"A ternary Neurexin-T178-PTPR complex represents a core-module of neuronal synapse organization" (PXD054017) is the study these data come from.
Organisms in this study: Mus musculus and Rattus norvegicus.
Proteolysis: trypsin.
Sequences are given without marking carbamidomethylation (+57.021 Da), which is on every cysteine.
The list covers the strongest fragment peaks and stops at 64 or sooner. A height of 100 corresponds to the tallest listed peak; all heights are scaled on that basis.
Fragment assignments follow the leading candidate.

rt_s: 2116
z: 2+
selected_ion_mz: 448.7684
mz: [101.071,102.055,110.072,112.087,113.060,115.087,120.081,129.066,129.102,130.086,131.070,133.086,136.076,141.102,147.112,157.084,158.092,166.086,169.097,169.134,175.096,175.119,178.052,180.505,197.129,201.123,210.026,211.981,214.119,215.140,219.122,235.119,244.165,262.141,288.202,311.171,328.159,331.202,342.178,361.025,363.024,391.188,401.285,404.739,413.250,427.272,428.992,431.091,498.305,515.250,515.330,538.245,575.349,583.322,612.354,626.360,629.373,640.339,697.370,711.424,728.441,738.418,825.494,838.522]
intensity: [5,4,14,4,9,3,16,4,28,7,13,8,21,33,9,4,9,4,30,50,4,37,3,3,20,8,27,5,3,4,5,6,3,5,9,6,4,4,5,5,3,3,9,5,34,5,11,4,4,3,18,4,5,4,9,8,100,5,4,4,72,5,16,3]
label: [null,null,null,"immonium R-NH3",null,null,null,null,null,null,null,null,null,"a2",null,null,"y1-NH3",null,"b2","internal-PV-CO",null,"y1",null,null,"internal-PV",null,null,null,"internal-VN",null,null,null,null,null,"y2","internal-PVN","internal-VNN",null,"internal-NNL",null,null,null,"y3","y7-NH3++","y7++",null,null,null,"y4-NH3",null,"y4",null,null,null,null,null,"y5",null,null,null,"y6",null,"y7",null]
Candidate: APVNNLIR
Posterior probability: 0.99
Monoisotopic mass: 895.5240 Da
Precursor error: -1.9 ppm
Explained intensity: 60%
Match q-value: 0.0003
Protein match: Nectin-3 (Nectin3, A6IQW8)
Location: 476-483